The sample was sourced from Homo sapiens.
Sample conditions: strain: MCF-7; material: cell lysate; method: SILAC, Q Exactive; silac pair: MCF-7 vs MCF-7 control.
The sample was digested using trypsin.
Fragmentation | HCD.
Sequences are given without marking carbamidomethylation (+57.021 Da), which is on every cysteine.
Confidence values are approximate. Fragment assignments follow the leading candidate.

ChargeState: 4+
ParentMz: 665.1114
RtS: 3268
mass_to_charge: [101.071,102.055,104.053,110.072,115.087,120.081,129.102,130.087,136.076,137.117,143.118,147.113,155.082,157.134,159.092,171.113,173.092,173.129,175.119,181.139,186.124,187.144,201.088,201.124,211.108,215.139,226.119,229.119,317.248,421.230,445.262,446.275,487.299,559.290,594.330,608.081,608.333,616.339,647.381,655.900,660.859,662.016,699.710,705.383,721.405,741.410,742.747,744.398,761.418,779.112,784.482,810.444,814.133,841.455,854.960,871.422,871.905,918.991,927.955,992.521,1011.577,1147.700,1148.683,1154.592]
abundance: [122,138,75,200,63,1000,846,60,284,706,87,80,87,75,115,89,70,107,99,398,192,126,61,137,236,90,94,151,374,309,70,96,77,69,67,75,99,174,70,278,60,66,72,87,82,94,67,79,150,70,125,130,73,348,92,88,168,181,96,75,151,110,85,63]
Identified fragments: 175.119 -> y1, 487.299 -> y4, 616.339 -> y5, 744.398 -> y6, 841.455 -> y7, 421.230 -> y7^2, 705.383 -> y14^2, 854.960 -> y18^2, 918.991 -> y20^2, 992.521 -> y21^2, 662.016 -> y21^3, 699.710 -> y22^3, 761.418 -> y24^3, 810.444 -> y25^3, 608.081 -> y25^4, 229.119 -> b2, 211.108 -> b2-H2O, 102.055 -> a1, 201.124 -> a2, 660.859 -> parent-NH3^4, 446.275 -> int FGKL, 101.071 -> Q immonium, 120.081 -> F immonium, 608.333 -> y25^4 M+1
Candidate: [+42.0106]-SVFGKLFGAGGGKAGKGGPTPQEAIQR
Estimated confidence: 90%
Theoretical neutral mass: 2656.4085 Da
Precursor error: +3.0 ppm
Organism: Homo sapiens